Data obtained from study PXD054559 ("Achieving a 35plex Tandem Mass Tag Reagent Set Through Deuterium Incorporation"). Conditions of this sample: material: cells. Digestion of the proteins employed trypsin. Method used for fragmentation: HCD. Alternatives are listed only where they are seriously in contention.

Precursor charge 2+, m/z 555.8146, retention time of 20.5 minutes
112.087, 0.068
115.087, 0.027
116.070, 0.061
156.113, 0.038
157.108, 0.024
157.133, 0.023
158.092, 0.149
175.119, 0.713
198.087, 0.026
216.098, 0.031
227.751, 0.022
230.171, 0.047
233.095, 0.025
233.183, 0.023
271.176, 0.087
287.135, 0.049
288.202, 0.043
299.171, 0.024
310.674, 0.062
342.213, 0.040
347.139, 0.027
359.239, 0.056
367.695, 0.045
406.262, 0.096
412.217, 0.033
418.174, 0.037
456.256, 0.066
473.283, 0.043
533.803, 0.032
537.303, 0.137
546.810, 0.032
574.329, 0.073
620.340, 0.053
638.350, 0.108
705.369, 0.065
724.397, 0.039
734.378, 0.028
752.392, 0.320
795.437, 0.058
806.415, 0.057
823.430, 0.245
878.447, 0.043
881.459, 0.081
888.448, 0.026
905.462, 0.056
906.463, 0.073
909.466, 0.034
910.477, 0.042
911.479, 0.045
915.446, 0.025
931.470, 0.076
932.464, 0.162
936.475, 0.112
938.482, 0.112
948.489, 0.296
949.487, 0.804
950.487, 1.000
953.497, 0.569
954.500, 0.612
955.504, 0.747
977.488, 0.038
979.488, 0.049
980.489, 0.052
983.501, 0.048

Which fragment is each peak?
175.12 y_1, 752.39 b_4, 823.43 b_5, 158.09 y_1-17, 537.30 b_2, 638.35 b_3, 406.26 b_1, 271.18 y_2-17, 574.33 y_5, 112.09 immonium R-17, 456.26 y_4-17, 705.37 y_6, 795.44 a_5, 359.24 y_3, 620.34 b_3-18, 287.14 int(TNA), 288.20 y_2, 473.28 y_4, 342.21 y_3-17, 724.40 a_4, 418.17 int(MTNA), 546.81 prec-18^2+, 734.38 b_4-18, 347.14 int(MTN), 299.17 int(NAL), 157.11 y_1-18

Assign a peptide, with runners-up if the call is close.
[TMTpro]-TMTNALR - 0.99

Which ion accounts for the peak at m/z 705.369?
m/z 705.369 = y_6; the last 6 residues (MTNALR), charge 1+.

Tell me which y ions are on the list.
y1, y2, y3, y4, y5 and y6.

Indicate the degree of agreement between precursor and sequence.
The calculated value is m/z 555.8167, and the resulting error is -3.7 ppm.